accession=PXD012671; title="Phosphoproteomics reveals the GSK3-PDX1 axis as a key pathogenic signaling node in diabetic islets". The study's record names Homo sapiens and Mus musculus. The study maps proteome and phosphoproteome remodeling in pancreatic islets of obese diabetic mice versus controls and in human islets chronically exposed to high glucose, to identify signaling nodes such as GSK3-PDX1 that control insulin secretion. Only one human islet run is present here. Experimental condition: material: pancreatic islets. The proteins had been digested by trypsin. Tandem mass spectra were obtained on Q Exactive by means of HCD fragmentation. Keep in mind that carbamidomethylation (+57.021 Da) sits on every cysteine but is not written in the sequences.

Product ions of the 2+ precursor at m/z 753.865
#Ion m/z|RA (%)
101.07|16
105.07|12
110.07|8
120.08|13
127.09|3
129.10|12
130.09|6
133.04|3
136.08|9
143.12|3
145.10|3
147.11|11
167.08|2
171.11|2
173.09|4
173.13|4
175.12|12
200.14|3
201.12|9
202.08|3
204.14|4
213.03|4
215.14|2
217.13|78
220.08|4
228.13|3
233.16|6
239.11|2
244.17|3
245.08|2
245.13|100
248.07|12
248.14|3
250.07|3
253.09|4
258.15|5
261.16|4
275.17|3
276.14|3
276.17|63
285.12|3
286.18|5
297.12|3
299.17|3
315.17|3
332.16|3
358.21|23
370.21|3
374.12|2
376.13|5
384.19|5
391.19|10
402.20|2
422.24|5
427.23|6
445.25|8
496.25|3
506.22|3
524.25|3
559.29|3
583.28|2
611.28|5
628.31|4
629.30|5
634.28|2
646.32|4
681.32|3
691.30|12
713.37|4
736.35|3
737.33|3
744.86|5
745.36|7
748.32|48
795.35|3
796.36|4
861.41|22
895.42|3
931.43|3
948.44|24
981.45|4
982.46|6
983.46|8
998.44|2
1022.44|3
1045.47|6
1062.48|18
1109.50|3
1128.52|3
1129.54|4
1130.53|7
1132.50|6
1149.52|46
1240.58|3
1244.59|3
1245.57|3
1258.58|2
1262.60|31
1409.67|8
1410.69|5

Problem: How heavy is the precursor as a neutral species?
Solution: With 1.00728 as the proton mass, (m/z − 1.00728) × 2 = 1505.715 Da.

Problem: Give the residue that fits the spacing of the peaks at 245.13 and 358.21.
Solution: Observed difference: 113.08. Matching residue: leucine or isoleucine (L/I). Residue mass: 113.08.

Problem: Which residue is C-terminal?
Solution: Arginine, R.

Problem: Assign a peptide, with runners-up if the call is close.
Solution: PFLSNSLGGQDDTR
Assignment confidence: 0.99
Lower-ranked matches: none found

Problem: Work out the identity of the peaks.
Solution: b2 = 245.13 | a2 = 217.13 | y2 = 276.17 | y7 = 748.32 | y11 = 1149.52 | y12 = 1262.60 | y9 = 948.44 | b3 = 358.21 | y8 = 861.41 | y10 = 1062.48 | Q immonium = 101.07 | F immonium = 120.08 | y1 = 175.12 | y6 = 691.30 | y3 = 391.19 | int LS = 201.12 | y13 = 1409.67 | b4 = 445.25 | p-NH3 2+ = 745.36 | b4-H2O = 427.23 | y11-NH3 = 1132.50 | int FL-CO = 233.16 | int SLG = 258.15 | p-H2O 2+ = 744.86 | b6-H2O = 628.31 | int FL = 261.16 | int LS-CO = 173.13 | b6 = 646.32 | y4 = 506.22 | int LGG = 228.13 | b5 = 559.29 | y12-NH3 = 1245.57 | int SN = 202.08 | int LG-CO = 143.12 | y12-H2O = 1244.59 | int LSN = 315.17 | int LG = 171.11 | y5 = 634.28 | int LSNS = 402.20